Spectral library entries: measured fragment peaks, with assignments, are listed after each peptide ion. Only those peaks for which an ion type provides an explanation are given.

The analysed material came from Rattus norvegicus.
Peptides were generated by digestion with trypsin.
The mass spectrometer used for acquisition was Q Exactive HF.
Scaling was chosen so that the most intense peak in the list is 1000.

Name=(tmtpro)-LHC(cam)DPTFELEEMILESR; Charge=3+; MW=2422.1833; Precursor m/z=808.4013
Peak|Peak m/z|abundance|ion
1|830.414|1000|b4
2|1010.504|333|b6-H2O
3|1006.487|328|y8
4|1119.572|320|y9
5|1304.626|278|b8
6|1248.614|240|y10
7|877.444|238|y7
8|555.357|230|b2
9|1395.683|221|y11
10|418.298|203|b1
11|1593.783|182|y13
12|748.402|164|y6
13|1028.515|162|b6
14|262.151|126|y2
15|715.388|120|b3
16|110.071|107|imm(H)
17|617.362|89|y5
18|1147.589|86|a7
19|504.278|83|y4
20|1496.730|81|y12
21|687.393|80|a3
22|1175.585|78|b7
23|527.362|68|a2
24|927.468|67|b5
25|1157.573|66|b7-H2O
26|1675.795|64|b11
27|120.081|62|imm(F)
28|1417.710|62|b9
29|1230.604|61|y10-H2O
30|1546.753|56|b10
31|1276.632|52|a8
32|1000.521|50|a6
33|475.218|48|internal PTFE
34|988.475|48|y8-H2O
35|175.119|45|y1
36|171.113|41|internal PT-CO
37|390.303|40|a1
38|391.193|36|y3
39|1286.616|33|b8-H2O
40|413.124|32|internal HC(cam)D
41|1575.771|32|y13-H2O
42|859.433|31|y7-H2O
43|199.108|30|internal PT
44|305.214|30|tag ion
45|276.065|30|internal C(cam)D
46|181.097|29|internal PT-H2O
47|277.118|29|internal FE
48|243.134|23|internal EL
ID confidence: almost certain, 99%

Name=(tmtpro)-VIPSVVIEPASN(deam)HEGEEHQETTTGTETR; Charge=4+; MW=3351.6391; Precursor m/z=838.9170
Peak|Peak m/z|abundance|ion
1|2211.937|1000|y20
2|800.519|521|b5
3|899.588|360|b6
4|517.367|329|b2
5|701.451|247|b4
6|683.441|247|b4-H2O
7|2322.968|245|y21-H2O
8|1841.788|243|y16
9|782.509|200|b5-H2O
10|2193.923|198|y20-H2O
11|2043.847|137|y18
12|1575.688|131|y14
13|995.464|127|y9
14|2454.064|126|y22
15|866.421|117|y8
16|404.282|113|b1
17|1260.581|106|y11
18|1123.522|105|y10
19|2340.979|102|y21
20|2114.885|100|y19
21|276.166|78|y2
22|1704.729|70|y15
23|765.374|66|y7
24|110.071|59|imm(H)
25|772.525|58|a5
26|637.257|55|internal PASN(deam)HE
27|664.326|53|y6
28|1389.624|51|y12
29|1956.812|49|y17
30|2553.132|47|y23
31|563.278|47|y5
32|1141.715|45|b8
33|2025.834|41|y18-H2O
34|1012.672|39|b7
35|175.119|35|y1
36|1823.772|33|y16-H2O
37|185.165|32|internal VI-CO
38|508.214|28|internal PASN(deam)H
39|371.156|25|internal PASN(deam)
40|213.159|23|internal VI
41|2096.875|23|y19-H2O
42|1686.715|22|y15-H2O
43|1938.794|21|y17-H2O
44|243.134|20|internal IE
45|1105.512|19|y10-H2O
46|2436.061|19|y22-H2O
47|614.419|19|b3
ID confidence: almost certain, 98%

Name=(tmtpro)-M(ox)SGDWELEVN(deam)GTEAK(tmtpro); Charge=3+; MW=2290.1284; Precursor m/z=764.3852
Peak|Peak m/z|abundance|ion
1|1026.452|1000|b6
2|711.330|681|b4
3|897.406|535|b5
4|924.496|514|y6
5|522.357|454|y2
6|451.320|452|y1
7|159.092|270|imm(W)
8|962.454|216|b6-CH4SO
9|651.400|203|y3
10|1268.579|184|b8
11|1023.564|183|y7
12|906.485|180|y6-H2O
13|1139.536|171|b7
14|809.470|156|y5
15|305.215|153|tag ion
16|869.413|152|a5
17|752.448|150|y4
18|647.332|137|b4-CH4SO
19|1204.580|126|b8-CH4SO
20|452.250|108|b1
21|243.134|99|internal EL
22|1075.539|74|b7-CH4SO
23|833.407|71|b5-CH4SO
24|1005.554|71|y7-H2O
25|998.458|68|a6
26|633.390|59|y3-H2O
27|791.460|59|y5-H2O
28|596.304|56|b3
29|316.129|53|internal WE
30|1008.441|51|b6-H2O
ID confidence: almost certain, 99%